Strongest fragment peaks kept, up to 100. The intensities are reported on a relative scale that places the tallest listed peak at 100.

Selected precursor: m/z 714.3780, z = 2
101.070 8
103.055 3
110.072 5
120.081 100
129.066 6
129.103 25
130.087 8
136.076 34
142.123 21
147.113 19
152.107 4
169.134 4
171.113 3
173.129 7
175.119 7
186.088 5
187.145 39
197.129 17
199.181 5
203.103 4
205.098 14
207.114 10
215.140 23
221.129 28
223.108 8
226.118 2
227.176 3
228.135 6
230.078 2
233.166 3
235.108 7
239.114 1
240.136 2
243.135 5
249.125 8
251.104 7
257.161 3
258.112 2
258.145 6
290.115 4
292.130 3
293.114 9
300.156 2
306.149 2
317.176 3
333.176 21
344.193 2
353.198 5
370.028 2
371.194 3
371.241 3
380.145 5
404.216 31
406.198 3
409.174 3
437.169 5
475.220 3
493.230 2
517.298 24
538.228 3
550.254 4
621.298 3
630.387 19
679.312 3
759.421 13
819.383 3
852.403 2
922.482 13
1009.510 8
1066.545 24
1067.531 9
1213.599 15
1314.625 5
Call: ITFGSYELLAGEK
Estimated probability: 0.99
Chemical formula: C66H102N14O21; Calculated monoisotopic mass: 1426.7344 Da; Error: +4.9 ppm; Bond coverage: 10 of 12; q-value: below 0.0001; Order taken from the database: I1-T2, G11-E12
What each peak is: 120.08: immonium F, 187.15: a2, 136.08: immonium Y, 404.22: y4, 221.13: int. TF-CO, 129.10: y1-H2O, 517.30: y5, 1066.55: y10, 215.14: b2, 333.18: y3, 147.11: y1, 630.39: y6, 197.13: b2-H2O, 1213.60: y11, 205.10: int. FG, 922.48: y8, 759.42: y7, 293.11: int. YE, 223.11: int. SY-CO, 130.09: y1-NH3, 101.07: int. AG-CO, 1009.51: y9, 249.13: int. TF, 251.10: int. SY, 129.07: int. AG, 258.15: y2-H2O, 380.15: int. SYE, 437.17: int. GSYE, 199.18: int. LL-CO, 243.14: int. EL, 292.13: int. FGS, 406.20: int. YEL, 371.19: int. LAGE, 227.18: int. LL, 344.19: b3-H2O, 493.23: int. SYEL

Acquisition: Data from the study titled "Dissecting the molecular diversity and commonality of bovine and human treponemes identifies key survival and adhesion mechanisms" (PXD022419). Recorded for this sample: material: cell pellet. Digest: trypsin. These spectra were measured on Q Exactive.